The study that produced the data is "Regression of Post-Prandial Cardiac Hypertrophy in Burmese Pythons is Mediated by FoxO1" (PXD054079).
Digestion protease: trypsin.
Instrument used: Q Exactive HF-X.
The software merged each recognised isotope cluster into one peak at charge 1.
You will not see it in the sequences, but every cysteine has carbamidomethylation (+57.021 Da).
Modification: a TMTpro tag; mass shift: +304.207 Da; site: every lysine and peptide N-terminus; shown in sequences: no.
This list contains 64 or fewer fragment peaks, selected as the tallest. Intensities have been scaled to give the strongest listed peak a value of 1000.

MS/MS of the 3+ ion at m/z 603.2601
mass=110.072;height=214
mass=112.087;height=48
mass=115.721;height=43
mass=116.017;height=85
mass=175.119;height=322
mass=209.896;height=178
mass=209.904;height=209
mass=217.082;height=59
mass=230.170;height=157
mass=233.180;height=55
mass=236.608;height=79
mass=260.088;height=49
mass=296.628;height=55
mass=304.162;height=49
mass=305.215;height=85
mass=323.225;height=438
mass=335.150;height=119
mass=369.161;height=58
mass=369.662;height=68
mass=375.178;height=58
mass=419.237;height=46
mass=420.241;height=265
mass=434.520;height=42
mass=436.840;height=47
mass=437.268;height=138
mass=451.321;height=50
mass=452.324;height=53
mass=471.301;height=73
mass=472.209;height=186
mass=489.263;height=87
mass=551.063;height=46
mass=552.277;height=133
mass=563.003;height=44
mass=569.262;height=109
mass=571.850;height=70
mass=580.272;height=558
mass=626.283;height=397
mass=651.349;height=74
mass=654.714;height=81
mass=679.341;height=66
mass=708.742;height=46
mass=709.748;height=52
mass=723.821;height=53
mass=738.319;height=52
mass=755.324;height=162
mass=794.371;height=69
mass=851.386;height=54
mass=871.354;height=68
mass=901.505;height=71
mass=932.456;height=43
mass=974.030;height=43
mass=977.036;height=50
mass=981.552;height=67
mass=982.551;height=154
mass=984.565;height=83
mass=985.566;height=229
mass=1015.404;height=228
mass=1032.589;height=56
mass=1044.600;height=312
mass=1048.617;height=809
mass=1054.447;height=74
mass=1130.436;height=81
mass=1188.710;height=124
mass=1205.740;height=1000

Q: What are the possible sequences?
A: {"DCVDGSDEGPHCR": "almost certain"}

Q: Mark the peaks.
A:
110.072 → imm H
112.087 → imm R-17
175.119 → y(1)
236.608 → y(3)^2
260.088 → int DGS
305.215 → whole tag
335.150 → y(2)
369.161 → y(6)-18^2
420.241 → b(1)
472.209 → y(3)
552.277 → a(2)
569.262 → y(4)
580.272 → b(2)
626.283 → y(5)
651.349 → a(3)
679.341 → b(3)
755.324 → y(6)
794.371 → b(4)
851.386 → b(5)

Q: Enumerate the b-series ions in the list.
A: b1, b2, b3, b4 and b5.

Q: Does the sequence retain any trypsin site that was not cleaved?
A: Zero missed sites.